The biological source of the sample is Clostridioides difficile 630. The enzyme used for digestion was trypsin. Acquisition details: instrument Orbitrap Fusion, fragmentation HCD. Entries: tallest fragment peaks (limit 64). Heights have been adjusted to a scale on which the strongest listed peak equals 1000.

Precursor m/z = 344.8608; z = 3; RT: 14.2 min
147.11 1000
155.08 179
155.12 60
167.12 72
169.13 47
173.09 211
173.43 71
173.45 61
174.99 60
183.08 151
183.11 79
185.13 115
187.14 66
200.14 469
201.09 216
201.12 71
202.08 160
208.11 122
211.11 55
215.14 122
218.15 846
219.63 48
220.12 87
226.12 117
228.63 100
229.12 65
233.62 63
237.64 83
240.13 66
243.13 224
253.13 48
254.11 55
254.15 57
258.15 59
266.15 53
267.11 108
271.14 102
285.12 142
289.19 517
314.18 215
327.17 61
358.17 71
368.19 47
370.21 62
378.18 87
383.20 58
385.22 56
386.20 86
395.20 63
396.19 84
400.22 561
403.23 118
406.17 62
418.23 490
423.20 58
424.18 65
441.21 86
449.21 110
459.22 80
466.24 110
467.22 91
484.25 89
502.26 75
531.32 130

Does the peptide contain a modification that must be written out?
Modifications to report: none.

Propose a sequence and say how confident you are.
AKNSTIEAAK
Reliability: firm

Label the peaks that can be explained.
147.11 y(1)+; 218.15 y(2)+; 400.22 y(4)-H2O+; 289.19 y(3)+; 418.23 y(4)+; 200.14 b(2)+; 243.13 int(IE); 201.09 int(EA); 314.18 b(3)+; 173.09 int(EA-CO); 202.08 int(NS); 183.08 int(EA-H2O); 531.32 y(5)+; 484.25 b(5)-H2O+; 183.11 b(2)-NH3+; 502.26 b(5)+; 201.12 y(2)-NH3+; 383.20 b(4)-H2O+

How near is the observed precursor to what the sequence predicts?
Calculated m/z 344.8610 implies an error of -0.5 ppm.

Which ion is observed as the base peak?
m/z 147.11: y(1)+, the last residue (K), charge 1+.